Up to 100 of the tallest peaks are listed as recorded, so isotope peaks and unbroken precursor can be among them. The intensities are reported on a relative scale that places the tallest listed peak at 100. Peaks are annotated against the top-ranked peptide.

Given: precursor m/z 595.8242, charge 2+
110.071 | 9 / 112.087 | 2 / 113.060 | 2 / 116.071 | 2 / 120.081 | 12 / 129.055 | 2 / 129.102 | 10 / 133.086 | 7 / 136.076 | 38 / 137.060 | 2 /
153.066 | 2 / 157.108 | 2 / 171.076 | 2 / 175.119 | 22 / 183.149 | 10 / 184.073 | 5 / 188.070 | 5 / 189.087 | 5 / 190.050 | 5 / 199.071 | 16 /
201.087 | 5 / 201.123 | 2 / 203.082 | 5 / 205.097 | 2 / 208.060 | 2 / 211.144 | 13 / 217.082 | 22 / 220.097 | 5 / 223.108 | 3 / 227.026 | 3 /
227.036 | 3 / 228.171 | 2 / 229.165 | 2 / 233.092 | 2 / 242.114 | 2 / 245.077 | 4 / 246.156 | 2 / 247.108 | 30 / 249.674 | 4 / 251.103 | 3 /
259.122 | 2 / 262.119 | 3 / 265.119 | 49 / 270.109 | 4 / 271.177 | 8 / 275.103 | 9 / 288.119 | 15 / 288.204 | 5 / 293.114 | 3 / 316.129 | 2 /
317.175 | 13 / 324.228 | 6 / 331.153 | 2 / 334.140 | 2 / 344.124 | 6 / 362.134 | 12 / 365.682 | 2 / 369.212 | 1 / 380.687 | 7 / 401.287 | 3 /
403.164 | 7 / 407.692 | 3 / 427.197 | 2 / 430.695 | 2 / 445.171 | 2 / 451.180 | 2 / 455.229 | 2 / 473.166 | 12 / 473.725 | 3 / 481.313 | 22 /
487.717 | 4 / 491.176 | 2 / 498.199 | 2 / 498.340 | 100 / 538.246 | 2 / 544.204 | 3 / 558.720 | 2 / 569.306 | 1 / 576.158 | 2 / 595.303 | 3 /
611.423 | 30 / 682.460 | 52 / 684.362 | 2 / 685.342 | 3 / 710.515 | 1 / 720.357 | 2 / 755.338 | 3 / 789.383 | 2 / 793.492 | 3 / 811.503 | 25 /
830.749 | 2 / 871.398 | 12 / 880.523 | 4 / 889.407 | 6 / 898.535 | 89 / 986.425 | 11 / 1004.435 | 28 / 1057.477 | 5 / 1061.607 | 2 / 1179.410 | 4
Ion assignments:
ion	m/z
y1	175.119
y2	288.204
y3	401.287
y4	498.340
y5	611.423
y6	682.460
y7	811.503
y8	898.535
y9	1061.607
b2	293.114
y1-18	157.108
y2-17	271.177
y4-17	481.313
y7-18	793.492
y8-18	880.523
b2-18	275.103
b3-18	362.134
b4-18	491.176
a2	265.119
int. IP-28	183.149
int. SE-28	189.087
int. SE-18	199.071
int. EA	201.087
int. IP	211.144
int. SE	217.082
int. YS-28	223.108
int. YS-18	233.092
int. YS	251.103
int. SEA-18	270.109
int. SEA	288.119
int. IPI	324.228
int. YSEA	451.180
imm(R-17)	112.087
imm(Y)	136.076
Peptide candidates:
* EYSEAIPILR (0.99)
Formula: C54H87N13O17; Mass error: -0.4 ppm; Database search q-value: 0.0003; Observed mass: 1189.634 Da; Residues the ladder does not order: none

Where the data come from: Organism: Homo sapiens. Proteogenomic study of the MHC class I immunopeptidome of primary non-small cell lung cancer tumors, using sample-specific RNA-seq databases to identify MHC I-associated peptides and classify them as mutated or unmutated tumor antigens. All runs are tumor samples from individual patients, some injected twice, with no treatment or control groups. Sample details: material: lung tumor tissue; clinical group: non-small cell lung carcinoma; extract: MHC class I immunoprecipitation (W6/32), eluted peptides. Take into account that no protease digestion was applied to these peptides. For these measurements the instrument was orbitrap.